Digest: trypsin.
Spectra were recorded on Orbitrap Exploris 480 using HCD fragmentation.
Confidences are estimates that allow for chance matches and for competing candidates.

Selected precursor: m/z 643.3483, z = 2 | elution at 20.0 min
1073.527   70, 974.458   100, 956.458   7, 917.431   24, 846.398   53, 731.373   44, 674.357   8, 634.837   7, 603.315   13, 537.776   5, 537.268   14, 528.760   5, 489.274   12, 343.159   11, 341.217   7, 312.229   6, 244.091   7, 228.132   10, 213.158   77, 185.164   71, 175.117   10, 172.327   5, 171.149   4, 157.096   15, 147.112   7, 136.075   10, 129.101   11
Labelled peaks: 175.12 is y1, 489.27 is y4, 603.32 is y5, 674.36 is y6, 731.37 is y7, 846.40 is y8, 917.43 is y9, 974.46 is y10, 1073.53 is y11, 537.27 is y11 2+, 213.16 is b2, 312.23 is b3, 956.46 is y10-H2O, 528.76 is y11-NH3 2+, 185.16 is a2, 634.84 is precursor-NH3 2+, 129.10 is int VG-CO, 157.10 is int VG, 228.13 is int QV, 244.09 is int GAD, 343.16 is int VGAD
Suggested sequence: LVVGADGANSQVR
Confidence: 0.99
Modifications: none | Molecular formula: C53H92N18O19 | Error: +2.7 ppm | Share of listed intensity explained: 94% | Cleavages seen: 9 of 12 | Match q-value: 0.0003 | Observed mass: 1284.682 Da | Residues the ladder does not order: L1-V2, S10-V12